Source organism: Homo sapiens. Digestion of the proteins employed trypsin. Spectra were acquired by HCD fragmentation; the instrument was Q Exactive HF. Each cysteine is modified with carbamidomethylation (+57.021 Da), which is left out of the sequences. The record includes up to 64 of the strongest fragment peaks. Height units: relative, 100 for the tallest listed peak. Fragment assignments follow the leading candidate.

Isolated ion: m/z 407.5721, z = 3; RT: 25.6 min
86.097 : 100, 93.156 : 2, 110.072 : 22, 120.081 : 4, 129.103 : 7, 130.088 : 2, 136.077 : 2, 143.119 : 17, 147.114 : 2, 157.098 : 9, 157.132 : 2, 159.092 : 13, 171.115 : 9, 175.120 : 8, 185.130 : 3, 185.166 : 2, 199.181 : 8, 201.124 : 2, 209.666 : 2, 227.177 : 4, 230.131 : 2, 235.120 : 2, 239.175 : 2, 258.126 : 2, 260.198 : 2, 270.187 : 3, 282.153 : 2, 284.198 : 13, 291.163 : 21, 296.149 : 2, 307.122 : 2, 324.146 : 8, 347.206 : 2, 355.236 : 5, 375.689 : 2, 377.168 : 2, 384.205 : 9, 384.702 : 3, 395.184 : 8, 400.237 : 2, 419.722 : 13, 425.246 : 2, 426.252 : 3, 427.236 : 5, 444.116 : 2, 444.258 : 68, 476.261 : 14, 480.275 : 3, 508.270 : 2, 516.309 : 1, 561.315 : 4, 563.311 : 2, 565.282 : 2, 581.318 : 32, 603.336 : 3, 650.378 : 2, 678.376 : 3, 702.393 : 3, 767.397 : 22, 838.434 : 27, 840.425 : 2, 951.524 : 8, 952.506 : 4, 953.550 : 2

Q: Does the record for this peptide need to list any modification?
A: No.

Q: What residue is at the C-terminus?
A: R, arginine.

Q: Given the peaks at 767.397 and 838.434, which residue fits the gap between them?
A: That is a gap of 71.037, so it matches alanine (A) (residue mass 71.037).

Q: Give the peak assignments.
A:
175.120 → y1
347.206 → y3
444.258 → y4
581.318 → y5
291.163 → y5(2+)
767.397 → y6
384.205 → y6(2+)
838.434 → y7
419.722 → y7(2+)
951.524 → y8
476.261 → y8(2+)
561.315 → y10(2+)
157.098 → b2
426.252 → y4-18
427.236 → y4-17
563.311 → y5-18
282.153 → y5-18(2+)
375.689 → y6-17(2+)
129.103 → a2
143.119 → int GI-28
157.132 → int IA-28
171.115 → int GI
185.130 → int IA
199.181 → int II-28
227.177 → int II
230.131 → int AW-28
235.120 → int HP
258.126 → int AW
284.198 → int GII
324.146 → int WH
355.236 → int GIIA
395.184 → int AWH
508.270 → int IAWH
86.097 → immonium L/I
110.072 → immonium H
159.092 → immonium W

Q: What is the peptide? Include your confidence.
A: {"VGIIAWHPTAR": "99%"}

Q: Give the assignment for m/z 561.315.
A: For m/z 561.315, the assignment is y10(2+): the last 10 residues (GIIAWHPTAR), charge 2+.

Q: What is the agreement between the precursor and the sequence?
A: Calculation gives m/z 407.5681, hence an error of +9.7 ppm.

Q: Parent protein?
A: Coronin-1B (CORO1B, Q9BR76), residues 135 to 145.

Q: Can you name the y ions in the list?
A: y1, y3, y4, y5, y6, y7, y8 and y10.